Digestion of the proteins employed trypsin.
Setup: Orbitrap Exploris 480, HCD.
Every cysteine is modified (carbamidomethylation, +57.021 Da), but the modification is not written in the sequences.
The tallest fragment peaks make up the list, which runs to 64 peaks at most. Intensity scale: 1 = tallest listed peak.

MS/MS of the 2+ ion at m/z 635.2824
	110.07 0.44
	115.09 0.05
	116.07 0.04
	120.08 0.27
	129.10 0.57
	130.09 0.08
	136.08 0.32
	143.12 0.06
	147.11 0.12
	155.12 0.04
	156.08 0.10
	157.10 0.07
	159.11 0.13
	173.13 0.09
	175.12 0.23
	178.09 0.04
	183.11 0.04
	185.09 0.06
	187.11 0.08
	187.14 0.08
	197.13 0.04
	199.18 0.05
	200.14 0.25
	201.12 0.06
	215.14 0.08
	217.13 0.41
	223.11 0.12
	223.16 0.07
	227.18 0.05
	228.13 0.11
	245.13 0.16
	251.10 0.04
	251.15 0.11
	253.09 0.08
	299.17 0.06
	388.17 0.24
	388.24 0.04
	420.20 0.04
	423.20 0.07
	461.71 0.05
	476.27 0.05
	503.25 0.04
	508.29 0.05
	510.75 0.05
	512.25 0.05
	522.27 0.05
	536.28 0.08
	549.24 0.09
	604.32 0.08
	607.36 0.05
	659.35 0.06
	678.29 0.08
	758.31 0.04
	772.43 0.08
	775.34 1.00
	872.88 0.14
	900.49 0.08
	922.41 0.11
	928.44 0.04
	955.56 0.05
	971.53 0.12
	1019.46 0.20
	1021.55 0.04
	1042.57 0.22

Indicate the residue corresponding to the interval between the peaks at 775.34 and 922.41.
Measured gap 147.07 versus residue mass 147.07: a match to phenylalanine (F).

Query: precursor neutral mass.
Neutral mass: 1268.550 Da; formula: (m/z − 1.00728) × 2.

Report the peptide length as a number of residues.
Length: 10 residues.

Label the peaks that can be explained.
  120.08 imm F
  136.08 imm Y
  175.12 y1
  223.11 a2
  251.10 b2
  388.17 y6(2+)
  420.20 y3
  461.71 y7(2+)
  549.24 y4
  678.29 y5
  758.31 y6-NH3
  775.34 y6
  922.41 y7
  1019.46 y8

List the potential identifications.
YSPFPEEMNR (99%)

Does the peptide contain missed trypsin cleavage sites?
No, none.

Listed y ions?
y1, y3, y4, y5, y6, y7 and y8.